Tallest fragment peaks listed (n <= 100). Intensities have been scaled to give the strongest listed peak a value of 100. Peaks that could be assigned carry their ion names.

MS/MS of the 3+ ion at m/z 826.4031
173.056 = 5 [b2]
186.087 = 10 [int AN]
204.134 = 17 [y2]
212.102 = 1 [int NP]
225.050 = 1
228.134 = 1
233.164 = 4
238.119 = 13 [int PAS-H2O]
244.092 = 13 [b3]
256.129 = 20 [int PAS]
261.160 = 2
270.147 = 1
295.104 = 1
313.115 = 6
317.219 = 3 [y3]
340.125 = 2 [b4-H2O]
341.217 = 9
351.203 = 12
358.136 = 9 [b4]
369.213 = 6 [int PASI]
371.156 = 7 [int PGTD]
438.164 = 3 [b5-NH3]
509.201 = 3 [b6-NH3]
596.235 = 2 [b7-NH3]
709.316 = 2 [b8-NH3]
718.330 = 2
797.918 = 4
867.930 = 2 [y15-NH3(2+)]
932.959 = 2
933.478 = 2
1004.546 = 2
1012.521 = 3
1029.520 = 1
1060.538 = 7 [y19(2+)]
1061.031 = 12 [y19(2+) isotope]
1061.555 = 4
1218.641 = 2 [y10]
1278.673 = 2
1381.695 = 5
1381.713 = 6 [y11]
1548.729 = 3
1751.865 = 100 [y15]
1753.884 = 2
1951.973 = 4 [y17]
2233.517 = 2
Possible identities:
* GDANPASIPGTDYPIREENYIGK	90%
Modifications: none | Elemental formula: C108H165N29O38 | Monoisotopic mass: 2476.1870 Da | Error: +0.2 ppm | Intensity explained: 77% | Bond coverage: 9 of 22 | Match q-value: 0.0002 | Order taken from the database: G1-D2, P5-A6, S7-I8, P9-D12, P14-Y20, G22-K23

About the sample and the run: Origin (species): Nitrososphaera viennensis EN76. The protease used was trypsin. Tandem mass spectra were obtained on Q Exactive Plus. Peaks come from MaxQuant's processed lists, in which most multiply charged fragments are given as 1+.